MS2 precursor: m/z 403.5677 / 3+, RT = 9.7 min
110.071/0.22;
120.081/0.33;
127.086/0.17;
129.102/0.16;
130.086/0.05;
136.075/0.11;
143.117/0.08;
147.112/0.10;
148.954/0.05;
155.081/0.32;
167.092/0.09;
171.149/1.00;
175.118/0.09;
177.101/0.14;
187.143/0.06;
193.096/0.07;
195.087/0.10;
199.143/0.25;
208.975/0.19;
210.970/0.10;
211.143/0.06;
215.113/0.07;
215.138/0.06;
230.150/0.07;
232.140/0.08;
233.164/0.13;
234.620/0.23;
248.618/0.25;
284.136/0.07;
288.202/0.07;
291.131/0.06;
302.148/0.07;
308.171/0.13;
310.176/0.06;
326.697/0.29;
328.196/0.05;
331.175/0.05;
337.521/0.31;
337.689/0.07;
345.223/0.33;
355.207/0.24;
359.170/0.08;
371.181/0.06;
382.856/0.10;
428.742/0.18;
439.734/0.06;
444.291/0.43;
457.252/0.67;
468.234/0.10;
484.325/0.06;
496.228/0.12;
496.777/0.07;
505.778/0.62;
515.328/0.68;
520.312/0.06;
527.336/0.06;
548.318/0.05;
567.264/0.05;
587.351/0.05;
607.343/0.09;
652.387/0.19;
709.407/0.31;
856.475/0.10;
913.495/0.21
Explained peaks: no assignments
Interpretation: no peptide assigned

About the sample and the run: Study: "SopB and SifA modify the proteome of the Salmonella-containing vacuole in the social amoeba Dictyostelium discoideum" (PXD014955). Species in the dataset: Dictyostelium discoideum and Salmonella enterica subsp. enterica serovar Typhimurium str. 14028S. The sample: fraction: gel slice 6. Cleavage enzyme: trypsin. How were the spectra acquired? On Q Exactive, using HCD.